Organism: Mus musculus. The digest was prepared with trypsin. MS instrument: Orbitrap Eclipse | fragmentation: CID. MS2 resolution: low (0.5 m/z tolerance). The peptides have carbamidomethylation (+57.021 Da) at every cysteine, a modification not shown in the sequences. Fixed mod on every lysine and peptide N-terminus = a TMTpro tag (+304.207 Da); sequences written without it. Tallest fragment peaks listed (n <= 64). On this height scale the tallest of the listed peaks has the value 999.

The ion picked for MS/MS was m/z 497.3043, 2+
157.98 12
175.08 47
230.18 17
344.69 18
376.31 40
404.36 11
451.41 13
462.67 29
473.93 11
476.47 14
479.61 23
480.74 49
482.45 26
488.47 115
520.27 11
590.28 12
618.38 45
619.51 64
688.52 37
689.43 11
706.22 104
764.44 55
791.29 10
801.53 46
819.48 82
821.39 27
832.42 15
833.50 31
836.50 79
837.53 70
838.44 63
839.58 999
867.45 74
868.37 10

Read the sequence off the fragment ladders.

The 2+ precursor at m/z 497.3043 corresponds to a neutral mass of 992.594 Da.

b-ion ladder, read starting at the N-terminus, from a single proton (1.007):
b1 376.31: +375.30 = A with the terminal +304.21
b3 520.27: +143.96 = a gap that may be G + S (this step gives no order)
b4 619.51: +99.24 = V
b5 706.22: +86.71 = S
b6 819.48: +113.26 = L/I
Delta (MH+ - H2O - last b): 156.11 = R

The steps fix A[gap 143.96]VSLR, where a mass stands for residues that they leave open. Read L as L or I.

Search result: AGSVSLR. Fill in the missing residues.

Gap 143.96 -> GS (144.053)
The whole peptide comes to 992.594 Da, against 992.594 measured.

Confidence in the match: firm
Fragment assignments: y1 (175.08) | y6 (618.38) | b1 (376.31) | b3 (520.27) | b4 (619.51) | b5 (706.22) | b6 (819.48) | b5-H2O (688.52) | b6-H2O (801.53) | precursor-H2O 2+ (488.47) | b5-H2O M+1 (689.43)